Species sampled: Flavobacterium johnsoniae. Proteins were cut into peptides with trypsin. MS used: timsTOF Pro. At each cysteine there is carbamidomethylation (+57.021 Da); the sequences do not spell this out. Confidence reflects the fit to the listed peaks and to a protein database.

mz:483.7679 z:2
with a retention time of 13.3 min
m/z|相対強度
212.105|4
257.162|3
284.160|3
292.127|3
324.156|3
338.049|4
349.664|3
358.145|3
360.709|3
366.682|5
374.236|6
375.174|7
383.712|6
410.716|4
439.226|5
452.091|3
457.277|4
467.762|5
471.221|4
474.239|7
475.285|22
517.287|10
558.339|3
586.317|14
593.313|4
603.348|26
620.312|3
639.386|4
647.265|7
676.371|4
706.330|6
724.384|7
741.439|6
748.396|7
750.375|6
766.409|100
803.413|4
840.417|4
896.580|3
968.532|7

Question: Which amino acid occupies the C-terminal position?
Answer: Lysine, symbol K.

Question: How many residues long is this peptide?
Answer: 8 amino acid residues.

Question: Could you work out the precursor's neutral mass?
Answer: 965.521 Da, found by subtracting 1.00728 from the m/z and multiplying the difference by 2.

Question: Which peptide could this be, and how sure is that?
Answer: TVYQTVQK [0.99]

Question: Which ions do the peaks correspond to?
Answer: 257.16 [y2-H2O] | 292.13 [int YQ] | 374.24 [y3] | 383.71 [y6(2+)] | 457.28 [y4-H2O] | 474.24 [b4-H2O] | 475.29 [y4] | 586.32 [y5-NH3] | 603.35 [y5] | 748.40 [y6-H2O] | 766.41 [y6]